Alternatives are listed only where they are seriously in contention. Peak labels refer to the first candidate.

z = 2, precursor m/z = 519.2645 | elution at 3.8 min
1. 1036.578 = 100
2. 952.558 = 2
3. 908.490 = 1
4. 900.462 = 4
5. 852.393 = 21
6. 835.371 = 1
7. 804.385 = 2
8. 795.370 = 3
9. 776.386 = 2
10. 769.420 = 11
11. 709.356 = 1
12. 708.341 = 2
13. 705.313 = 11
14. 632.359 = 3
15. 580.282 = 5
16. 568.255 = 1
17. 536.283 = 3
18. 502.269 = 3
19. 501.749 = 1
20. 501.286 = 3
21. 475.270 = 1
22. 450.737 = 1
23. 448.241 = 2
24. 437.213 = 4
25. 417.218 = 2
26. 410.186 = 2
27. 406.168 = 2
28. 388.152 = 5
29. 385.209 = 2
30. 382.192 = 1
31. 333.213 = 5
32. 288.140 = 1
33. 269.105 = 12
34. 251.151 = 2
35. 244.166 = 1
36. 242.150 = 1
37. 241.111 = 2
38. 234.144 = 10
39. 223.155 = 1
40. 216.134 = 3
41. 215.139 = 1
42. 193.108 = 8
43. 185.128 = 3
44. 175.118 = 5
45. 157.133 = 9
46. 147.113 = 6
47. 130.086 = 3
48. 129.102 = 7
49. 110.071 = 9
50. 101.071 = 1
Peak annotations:
- y1 +K, 147.113
- y2 +S, 234.144
- y3 +V, 333.213
- y4 +D, 448.241
- y6 +IA, 632.359
- y7 +H, 769.420
- y7^2, 385.209
- y8 +M, 900.462
- y8^2, 450.737
- b2 +HM, 269.105
- b3 +H, 406.168
- b6 +IAD, 705.313
- b7 +V, 804.385
- y1-H2O, 129.102
- y1-NH3, 130.086
- y2-H2O, 216.134
- b3-H2O, 388.152
- b8-H2O^2, 437.213
- a2, 241.111
- a7, 776.386
- int. MHI, 382.192
- imm(H), 110.071
Peptide candidates:
1. HMHIADVSK (0.99)
Modified residues: none
Monoisotopic mass: 1036.5124 Da
Precursor error: +2.0 ppm
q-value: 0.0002
Precursor neutral mass: 1036.514 Da
Residues the ladder does not order: I4-A5

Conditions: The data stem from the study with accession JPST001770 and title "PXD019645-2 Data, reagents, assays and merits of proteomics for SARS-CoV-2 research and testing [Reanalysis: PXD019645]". Cell line proteomes, deep-scale with peptide fractionation; LC-MS/MS on an Orbitrap Fusion Lumos; reanalysed with MaxQuant. Protease: trypsin. Measurements were performed with Orbitrap Fusion Lumos as the instrument.